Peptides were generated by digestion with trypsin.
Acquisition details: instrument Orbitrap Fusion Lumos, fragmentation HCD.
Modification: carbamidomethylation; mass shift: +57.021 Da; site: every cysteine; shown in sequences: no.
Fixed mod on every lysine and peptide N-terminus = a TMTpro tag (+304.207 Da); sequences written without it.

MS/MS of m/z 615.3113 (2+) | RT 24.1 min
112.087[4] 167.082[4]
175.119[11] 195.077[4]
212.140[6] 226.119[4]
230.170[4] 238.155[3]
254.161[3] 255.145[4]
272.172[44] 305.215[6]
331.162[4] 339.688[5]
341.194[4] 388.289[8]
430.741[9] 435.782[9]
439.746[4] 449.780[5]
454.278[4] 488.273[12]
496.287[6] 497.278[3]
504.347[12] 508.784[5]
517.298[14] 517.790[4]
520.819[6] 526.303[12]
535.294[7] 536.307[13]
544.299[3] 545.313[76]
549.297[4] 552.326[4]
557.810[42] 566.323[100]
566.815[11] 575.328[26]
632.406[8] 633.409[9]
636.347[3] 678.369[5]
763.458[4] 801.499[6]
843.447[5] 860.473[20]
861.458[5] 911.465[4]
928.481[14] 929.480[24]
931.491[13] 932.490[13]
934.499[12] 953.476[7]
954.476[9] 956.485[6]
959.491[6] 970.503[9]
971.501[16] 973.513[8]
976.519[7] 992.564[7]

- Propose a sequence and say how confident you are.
  - GCRLS(ph)PR, very strong

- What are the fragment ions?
  112.087 -> imm(R-NH3); 175.119 -> y1; 254.161 -> y2-H2O; 255.145 -> y2-NH3; 272.172 -> y2; 305.215 -> cleaved tag; 341.194 -> y3-H3PO4; 430.741 -> b5-H3PO4^2; 454.278 -> y4-H3PO4; 566.323 -> prec-H3PO4^2; 678.369 -> b3; 860.473 -> b5-H3PO4

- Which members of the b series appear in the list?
  b3.